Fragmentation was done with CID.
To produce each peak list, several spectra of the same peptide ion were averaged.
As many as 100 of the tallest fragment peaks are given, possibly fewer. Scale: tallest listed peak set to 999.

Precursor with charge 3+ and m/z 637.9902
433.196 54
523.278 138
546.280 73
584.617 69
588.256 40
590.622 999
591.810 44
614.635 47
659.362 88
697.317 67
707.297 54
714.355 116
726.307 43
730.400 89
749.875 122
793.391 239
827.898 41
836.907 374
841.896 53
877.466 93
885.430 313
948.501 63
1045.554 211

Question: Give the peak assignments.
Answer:
433.20 → y3
546.28 → y4
659.36 → y5
730.40 → y6
877.47 → y7
948.50 → y8
1045.55 → y9
523.28 → y9^2
591.81 → y10^2
714.36 → y13^2
749.88 → y14^2
793.39 → y15^2
836.91 → y16^2
885.43 → y17^2
590.62 → y17^3
827.90 → y16-H2O^2

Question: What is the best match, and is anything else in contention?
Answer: AAPSSASASHPAFALIEER
Conf.: almost certain, 99%
Competing matches: -